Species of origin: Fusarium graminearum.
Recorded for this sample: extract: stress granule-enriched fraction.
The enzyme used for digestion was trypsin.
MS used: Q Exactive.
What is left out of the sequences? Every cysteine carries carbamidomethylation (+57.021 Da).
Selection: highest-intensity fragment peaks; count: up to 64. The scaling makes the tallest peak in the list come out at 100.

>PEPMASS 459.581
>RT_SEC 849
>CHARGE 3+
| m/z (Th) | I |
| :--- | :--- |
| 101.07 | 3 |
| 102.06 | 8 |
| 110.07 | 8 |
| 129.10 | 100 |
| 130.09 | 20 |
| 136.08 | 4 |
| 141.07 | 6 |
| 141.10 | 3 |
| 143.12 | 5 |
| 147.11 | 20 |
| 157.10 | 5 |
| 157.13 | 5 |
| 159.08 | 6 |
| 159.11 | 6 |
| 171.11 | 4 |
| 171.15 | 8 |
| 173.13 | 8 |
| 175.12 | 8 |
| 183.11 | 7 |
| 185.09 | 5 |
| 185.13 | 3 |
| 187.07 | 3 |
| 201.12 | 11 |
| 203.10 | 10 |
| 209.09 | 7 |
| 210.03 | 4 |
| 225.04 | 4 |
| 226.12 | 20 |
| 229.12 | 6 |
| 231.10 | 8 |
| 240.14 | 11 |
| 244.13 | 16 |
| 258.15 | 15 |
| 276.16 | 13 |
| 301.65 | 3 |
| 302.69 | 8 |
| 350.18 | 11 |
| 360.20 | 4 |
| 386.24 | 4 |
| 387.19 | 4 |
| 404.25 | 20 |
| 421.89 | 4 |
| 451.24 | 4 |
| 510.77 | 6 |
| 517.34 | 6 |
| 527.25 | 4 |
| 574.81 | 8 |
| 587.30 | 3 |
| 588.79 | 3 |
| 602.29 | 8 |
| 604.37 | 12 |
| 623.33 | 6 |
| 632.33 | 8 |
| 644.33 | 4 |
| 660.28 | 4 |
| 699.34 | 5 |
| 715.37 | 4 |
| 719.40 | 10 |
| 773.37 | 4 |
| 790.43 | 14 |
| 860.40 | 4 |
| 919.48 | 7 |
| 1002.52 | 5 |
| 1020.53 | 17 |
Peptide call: LDKTEADSIKEK
Probability correct: 99%
Other candidates: n/a
Formula: C58H101N15O23; Calculated mass: 1375.7195 Da; Intensity explained: 69%; Cleavages seen: 11 of 11; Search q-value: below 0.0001; Source protein: Iron-sulfur cluster biogenesis chaperone, mitochondrial (FUG_LOCUS356128, A0A2H3G1T1); Position in protein: 596-607; Taxon: Gibberella zeae
Fragment annotation: 147.11 = y1 | 276.16 = y2 | 404.25 = y3 | 517.34 = y4 | 604.37 = y5 | 302.69 = y5++ | 719.40 = y6 | 360.20 = y6++ | 790.43 = y7 | 919.48 = y8 | 1020.53 = y9 | 510.77 = y9++ | 574.81 = y10++ | 632.33 = y11++ | 421.89 = y11+++ | 229.12 = b2 | 587.30 = b5 | 773.37 = b7 | 387.19 = b7++ | 860.40 = b8 | 129.10 = y1-H2O | 130.09 = y1-NH3 | 258.15 = y2-H2O | 386.24 = y3-H2O | 451.24 = y8-H2O++ | 1002.52 = y9-H2O | 623.33 = y11-H2O++ | 201.12 = a2 | 159.08 = internal AD-CO | 187.07 = internal AD | 203.10 = internal TE-CO | 231.10 = internal TE | 244.13 = internal DK | 102.06 = imm E